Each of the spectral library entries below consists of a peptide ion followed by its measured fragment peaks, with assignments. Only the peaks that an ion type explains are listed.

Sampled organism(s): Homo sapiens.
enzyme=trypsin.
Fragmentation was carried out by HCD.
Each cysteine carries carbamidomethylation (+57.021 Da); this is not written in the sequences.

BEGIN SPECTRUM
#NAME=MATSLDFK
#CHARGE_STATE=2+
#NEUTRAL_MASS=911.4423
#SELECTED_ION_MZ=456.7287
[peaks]
* [120.081,18%] "imm(F)"
* [129.102,17%] "y1-H2O"
* [130.085,6%] "y1-NH3"
* [145.097,2%] "internal AT-CO"
* [147.113,17%] "y1"
* [171.077,4%] "internal TS-H2O"
* [173.093,4%] "internal AT"
* [175.090,77%] "a2"
* [189.087,7%] "internal TS"
* [201.124,4%] "internal SL"
* [203.085,34%] "b2"
* [276.171,7%] "y2-H2O"
* [277.154,2%] "y2-NH3"
* [294.181,82%] "y2"
* [304.132,8%] "b3"
* [316.150,13%] "internal SLD"
* [382.204,2%] "y7-H2O^2+"
* [391.200,3%] "y3-H2O"
* [409.207,21%] "y3"
* [417.197,12%] "internal TSLD"
* [447.725,2%] "p-H2O^2+"
* [522.292,15%] "y4"
* [609.325,34%] "y5"
* [692.362,7%] "y6-H2O"
* [710.372,100%] "y6"
* [763.399,25%] "y7-H2O"
* [781.408,77%] "y7"
END SPECTRUM
Match confidence: 99%

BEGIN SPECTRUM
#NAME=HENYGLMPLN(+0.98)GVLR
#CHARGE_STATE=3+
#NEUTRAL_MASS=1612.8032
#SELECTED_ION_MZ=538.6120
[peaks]
* [104.054,52%] "imm(M)"
* [110.072,23%] "imm(H)"
* [136.076,7%] "imm(Y)"
* [158.093,3%] "y1-NH3"
* [175.120,17%] "y1"
* [183.150,45%] "internal PL-CO"
* [211.145,13%] "internal PL"
* [239.115,4%] "a2"
* [249.100,4%] "b2-H2O"
* [267.110,14%] "b2"
* [271.178,6%] "y2-NH3"
* [272.126,4%] "internal N(+0.98)GV"
* [272.612,3%] "b4^2+"
* [278.114,2%] "internal NY"
* [288.204,3%] "y2"
* [301.124,7%] "b5^2+"
* [326.172,4%] "internal PLN(+0.98)"
* [335.137,3%] "internal NYG"
* [342.186,2%] "internal LMP"
* [363.142,8%] "b3-H2O"
* [381.154,9%] "b3"
* [385.234,38%] "y7^2+"
* [387.275,2%] "y3"
* [427.267,2%] "y4-NH3"
* [444.295,56%] "y4"
* [450.755,3%] "y8^2+"
* [516.222,2%] "a4"
* [542.296,10%] "y5-NH3"
* [544.218,6%] "b4"
* [559.323,100%] "y5"
* [573.240,2%] "a5"
* [583.229,2%] "b5-H2O"
* [584.215,3%] "b5-NH3"
* [601.239,34%] "b5"
* [655.386,2%] "y6-NH3"
* [672.407,35%] "y6"
* [686.328,21%] "a6"
* [696.314,6%] "b6-H2O"
* [697.299,10%] "b6-NH3"
* [714.324,73%] "b6"
* [769.463,72%] "y7"
* [817.370,4%] "a7"
* [827.351,2%] "b7-H2O"
* [828.341,4%] "b7-NH3"
* [845.365,19%] "b7"
* [900.502,3%] "y8"
END SPECTRUM
Match confidence: 99%

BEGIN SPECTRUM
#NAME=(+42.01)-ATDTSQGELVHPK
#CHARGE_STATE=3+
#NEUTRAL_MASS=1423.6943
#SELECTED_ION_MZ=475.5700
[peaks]
* [110.072,25%] "imm(H)"
* [114.055,17%] "b1"
* [129.103,41%] "y1-H2O"
* [130.087,4%] "y1-NH3"
* [147.113,17%] "y1"
* [159.077,5%] "internal GE-CO"
* [171.077,8%] "internal TS-H2O"
* [187.072,19%] "internal GE"
* [189.088,15%] "internal TS"
* [199.073,4%] "internal TD-H2O"
* [215.104,6%] "b2"
* [217.083,34%] "internal TD"
* [226.156,14%] "y2-H2O"
* [235.121,5%] "internal HP"
* [237.136,5%] "internal VH"
* [244.166,100%] "y2"
* [312.121,26%] "b3-H2O"
* [318.131,6%] "internal TDT"
* [350.220,21%] "internal LVH"
* [363.216,13%] "y3-H2O"
* [381.225,37%] "y3"
* [413.167,34%] "b4-H2O"
* [480.295,55%] "y4"
* [593.379,66%] "y5"
* [628.266,6%] "b6-H2O"
* [685.279,27%] "b7-H2O"
* [722.424,15%] "y6"
* [779.444,61%] "y7"
* [814.324,6%] "b8-H2O"
END SPECTRUM
Match confidence: 90%